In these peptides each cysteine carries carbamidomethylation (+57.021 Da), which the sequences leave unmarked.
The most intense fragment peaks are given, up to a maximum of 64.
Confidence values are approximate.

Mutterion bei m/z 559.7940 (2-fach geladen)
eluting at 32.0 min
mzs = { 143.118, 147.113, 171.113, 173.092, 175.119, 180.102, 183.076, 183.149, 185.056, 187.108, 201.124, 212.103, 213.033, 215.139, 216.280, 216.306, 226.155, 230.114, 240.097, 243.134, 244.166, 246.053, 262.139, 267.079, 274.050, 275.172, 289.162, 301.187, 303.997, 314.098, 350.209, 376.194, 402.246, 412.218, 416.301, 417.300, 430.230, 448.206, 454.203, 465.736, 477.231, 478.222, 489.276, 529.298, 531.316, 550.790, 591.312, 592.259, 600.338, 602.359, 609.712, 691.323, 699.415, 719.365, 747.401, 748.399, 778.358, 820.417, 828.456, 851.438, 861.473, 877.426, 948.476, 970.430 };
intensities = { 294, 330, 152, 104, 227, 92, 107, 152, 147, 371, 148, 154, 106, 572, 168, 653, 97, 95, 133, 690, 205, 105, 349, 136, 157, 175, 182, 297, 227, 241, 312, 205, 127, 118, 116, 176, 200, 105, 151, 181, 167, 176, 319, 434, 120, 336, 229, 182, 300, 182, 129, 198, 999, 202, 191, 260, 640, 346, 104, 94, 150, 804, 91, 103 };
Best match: GLQTQLSESR
Reliability: 90%
Mass error: +0.6 ppm | Share of listed intensity explained: 15% | Protein: EVI5L protein (EVI5L, A5PK17) | Protein's organism: Bos taurus | Neutral mass: 1117.573 Da
What each peak is: 143.118 [a(2)], 171.113 [b(2)], 175.119 [y(1)], 465.736 [y(8)-H2O²⁺], 478.222 [y(4)], 550.790 [parent-H2O²⁺], 591.312 [y(5)], 719.365 [y(6)], 820.417 [y(7)], 948.476 [y(8)]
Further peaks fit a co-eluting peptide: LEVSVDSDQK, charge 2, m/z 560.28; its peaks: 147.113 [y(1)], 243.134 [b(2)], 275.172 [y(2)], 477.231 [y(4)], 592.259 [y(5)], 691.323 [y(6)], 778.358 [y(7)], 877.426 [y(8)]

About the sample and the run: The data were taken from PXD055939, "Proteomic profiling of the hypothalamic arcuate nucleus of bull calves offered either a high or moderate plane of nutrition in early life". The sample material stems from Bos taurus. Experimental condition: material: hypothalamic arcuate nucleus. For digestion, trypsin was used. The instrument was Q Exactive HF, and the fragmentation method was HCD.